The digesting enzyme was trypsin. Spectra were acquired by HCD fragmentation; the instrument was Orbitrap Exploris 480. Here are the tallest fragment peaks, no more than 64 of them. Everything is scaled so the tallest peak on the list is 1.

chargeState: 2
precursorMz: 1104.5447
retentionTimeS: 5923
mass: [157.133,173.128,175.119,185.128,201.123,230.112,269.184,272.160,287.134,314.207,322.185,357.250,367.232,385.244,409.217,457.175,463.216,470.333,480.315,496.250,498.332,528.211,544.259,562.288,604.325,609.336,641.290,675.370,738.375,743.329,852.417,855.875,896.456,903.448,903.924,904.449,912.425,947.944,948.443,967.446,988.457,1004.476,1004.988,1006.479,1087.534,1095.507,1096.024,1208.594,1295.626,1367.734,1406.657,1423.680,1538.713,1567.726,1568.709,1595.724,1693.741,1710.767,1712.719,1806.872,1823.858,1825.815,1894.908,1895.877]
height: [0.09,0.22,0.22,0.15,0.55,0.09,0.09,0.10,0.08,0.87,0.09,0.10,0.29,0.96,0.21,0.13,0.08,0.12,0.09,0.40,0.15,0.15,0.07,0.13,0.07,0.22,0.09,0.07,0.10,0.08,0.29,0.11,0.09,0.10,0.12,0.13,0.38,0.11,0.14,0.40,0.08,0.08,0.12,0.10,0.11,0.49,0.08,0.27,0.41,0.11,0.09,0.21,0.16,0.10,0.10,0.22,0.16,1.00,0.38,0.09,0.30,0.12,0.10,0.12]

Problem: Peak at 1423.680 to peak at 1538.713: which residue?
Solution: Subtraction gives 115.033, which matches the residue mass of aspartate (D) (115.027).

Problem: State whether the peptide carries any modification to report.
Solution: Yes, the following: deamidation on N6.

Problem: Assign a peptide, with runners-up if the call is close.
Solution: SLLALN[Deamidated]GDQSLQDNELSSFR (prob. 0.99)

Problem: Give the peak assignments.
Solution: 1710.767: y15; 385.244: b4; 314.207: b3; 201.123: b2; 1095.507: y9; 1295.626: y11; 496.250: y4; 967.446: y8; 912.425: y16++; 1823.858: y16; 367.232: b4-H2O; 852.417: y7; 1208.594: y10; 175.119: y1; 1595.724: y14; 173.128: a2; 609.336: y5; 1423.680: y12; 409.217: y3; 1693.741: y15-NH3; 1538.713: y13; 185.128: int. LA; 498.332: b5; 948.443: y17++ 13C; 470.333: a5; 903.924: y16-NH3++; 947.944: y17++; 855.875: y15++; 738.375: y6; 357.250: a4; 480.315: b5-H2O; 322.185: y2; 1406.657: y12-NH3; 157.133: int. LA-CO; 1096.024: precursor-NH3++; 1004.476: y18++

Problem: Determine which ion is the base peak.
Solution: That's y15 at m/z 1710.767, in other words the last 15 residues (NGDQSLQDNELSSFR), charge 1+.

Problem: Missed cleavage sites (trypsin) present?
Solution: None present.

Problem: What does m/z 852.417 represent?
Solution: For m/z 852.417, the assignment is y7: the last 7 residues (NELSSFR), charge 1+.